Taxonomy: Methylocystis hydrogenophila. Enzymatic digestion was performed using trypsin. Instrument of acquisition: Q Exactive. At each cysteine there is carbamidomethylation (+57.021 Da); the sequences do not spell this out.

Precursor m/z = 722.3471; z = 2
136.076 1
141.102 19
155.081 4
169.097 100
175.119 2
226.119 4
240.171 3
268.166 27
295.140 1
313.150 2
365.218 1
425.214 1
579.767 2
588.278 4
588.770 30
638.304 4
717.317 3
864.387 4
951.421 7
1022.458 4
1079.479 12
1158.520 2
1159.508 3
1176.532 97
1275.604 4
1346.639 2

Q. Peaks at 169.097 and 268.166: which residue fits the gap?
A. A difference of 99.069 is observed; it matches valine (V), residue mass 99.068.

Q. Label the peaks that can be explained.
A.
175.119	y1+
425.214	y3+
588.278	y4+
717.317	y5+
864.387	y6+
951.421	y7+
1022.458	y8+
1079.479	y9+
1176.532	y10+
588.770	y10++
1275.604	y11+
638.304	y11++
1346.639	y12+
169.097	b2+
268.166	b3+
365.218	b4+
1158.520	y10-H2O+
1159.508	y10-NH3+
579.767	y10-H2O++
141.102	a2+
240.171	a3+
155.081	internal-PG
226.119	internal-PGA
313.150	internal-PGAS
136.076	Imm-Y

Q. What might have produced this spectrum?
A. PAVPGASFEYSYR (0.99)